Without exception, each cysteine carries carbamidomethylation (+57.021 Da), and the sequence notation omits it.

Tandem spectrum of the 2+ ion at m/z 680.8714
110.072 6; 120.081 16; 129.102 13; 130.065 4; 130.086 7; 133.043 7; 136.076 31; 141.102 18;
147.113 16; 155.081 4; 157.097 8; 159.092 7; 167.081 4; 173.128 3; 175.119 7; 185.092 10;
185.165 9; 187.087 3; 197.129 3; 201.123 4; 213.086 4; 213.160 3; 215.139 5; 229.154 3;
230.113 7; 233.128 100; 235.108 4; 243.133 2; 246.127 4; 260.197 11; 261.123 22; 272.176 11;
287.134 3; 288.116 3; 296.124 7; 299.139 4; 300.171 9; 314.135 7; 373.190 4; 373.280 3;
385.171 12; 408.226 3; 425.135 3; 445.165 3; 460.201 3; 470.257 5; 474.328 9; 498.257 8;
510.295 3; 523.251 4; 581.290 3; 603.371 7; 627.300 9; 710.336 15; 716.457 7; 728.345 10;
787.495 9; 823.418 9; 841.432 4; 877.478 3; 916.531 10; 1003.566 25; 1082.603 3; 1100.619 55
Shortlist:
1. PYPSEALETILK 0.99
PTMs: none | Chemical formula: C63H101N13O20 | Precursor neutral mass: 1359.728 Da | Order not shown by the fragments: P1-Y2
Annotation: 129.102 is y1-H2O, 130.086 is y1-NH3, 136.076 is immonium Y, 147.113 is y1, 157.097 is int PS-CO, 167.081 is int PS-H2O, 185.092 is int PS, 197.129 is int TI-H2O, 215.139 is int TI, 233.128 is a2, 243.133 is int LE, 260.197 is y2, 261.123 is b2, 288.116 is int SEA, 296.124 is int PSE-H2O, 314.135 is int PSE, 373.280 is y3, 385.171 is int PSEA, 474.328 is y4, 498.257 is int PSEAL, 603.371 is y5, 627.300 is int PSEALE, 716.457 is y6, 787.495 is y7, 916.531 is y8, 1003.566 is y9, 1082.603 is y10-H2O, 1100.619 is y10

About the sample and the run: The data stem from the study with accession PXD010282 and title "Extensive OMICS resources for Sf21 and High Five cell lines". The study covers Spodoptera frugiperda and Trichoplusia ni. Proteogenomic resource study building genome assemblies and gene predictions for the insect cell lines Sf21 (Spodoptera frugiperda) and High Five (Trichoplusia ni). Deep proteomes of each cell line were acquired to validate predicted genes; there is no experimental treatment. The sample: strain: Sf21; material: cells; extract: tryptic peptides, high pH reversed-phase prefractionated; method: MaxQuant Andromeda peak list, HCD FTMS. Enzymatic digestion was performed using trypsin. These are deconvoluted peaks, so an ion of higher charge, the precursor included, can appear at its 1+ m/z.